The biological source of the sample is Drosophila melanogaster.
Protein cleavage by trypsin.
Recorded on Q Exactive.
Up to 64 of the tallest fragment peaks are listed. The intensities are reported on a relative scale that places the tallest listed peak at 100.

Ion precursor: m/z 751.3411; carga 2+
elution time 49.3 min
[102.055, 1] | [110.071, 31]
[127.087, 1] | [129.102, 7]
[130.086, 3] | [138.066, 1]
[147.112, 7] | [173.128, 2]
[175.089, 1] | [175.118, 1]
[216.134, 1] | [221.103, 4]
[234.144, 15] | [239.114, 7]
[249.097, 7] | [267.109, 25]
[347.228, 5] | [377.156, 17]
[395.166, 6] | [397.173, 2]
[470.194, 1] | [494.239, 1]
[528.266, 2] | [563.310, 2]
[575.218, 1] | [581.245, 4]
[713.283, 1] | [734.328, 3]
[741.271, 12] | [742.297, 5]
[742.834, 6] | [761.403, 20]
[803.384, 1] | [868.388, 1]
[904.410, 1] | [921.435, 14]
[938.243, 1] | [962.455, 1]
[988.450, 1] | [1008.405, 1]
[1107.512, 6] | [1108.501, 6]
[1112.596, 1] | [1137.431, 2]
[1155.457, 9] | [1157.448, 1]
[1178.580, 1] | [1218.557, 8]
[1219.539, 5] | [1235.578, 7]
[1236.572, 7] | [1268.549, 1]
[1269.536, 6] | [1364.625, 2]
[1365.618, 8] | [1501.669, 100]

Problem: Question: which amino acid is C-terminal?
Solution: Lysine (K)

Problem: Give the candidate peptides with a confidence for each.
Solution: HEQWC(+57.02)PTSELSK
Probability correct: 0.99
Alternative assignments: n/a

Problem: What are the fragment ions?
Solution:
| m/z | ion |
|---|---|
| 147.112 | y1 |
| 234.144 | y2 |
| 347.228 | y3 |
| 563.310 | y5 |
| 761.403 | y7 |
| 921.435 | y8 |
| 1107.512 | y9 |
| 1235.578 | y10 |
| 1364.625 | y11 |
| 267.109 | b2 |
| 395.166 | b3 |
| 581.245 | b4 |
| 741.271 | b5 |
| 470.194 | b7^2 |
| 1155.457 | b9 |
| 1268.549 | b10 |
| 129.102 | y1-H2O |
| 130.086 | y1-NH3 |
| 216.134 | y2-H2O |
| 904.410 | y8-NH3 |
| 1218.557 | y10-NH3 |
| 249.097 | b2-H2O |
| 377.156 | b3-H2O |
| 1008.405 | b8-H2O |
| 1137.431 | b9-H2O |
| 239.114 | a2 |
| 713.283 | a5 |
| 742.834 | parent-NH3^2 |
| 1501.669 | parent |
| 528.266 | internal-PTSEL |
| 102.055 | immonium E |
| 110.071 | immonium H |
| 1236.572 | y10 iso1 |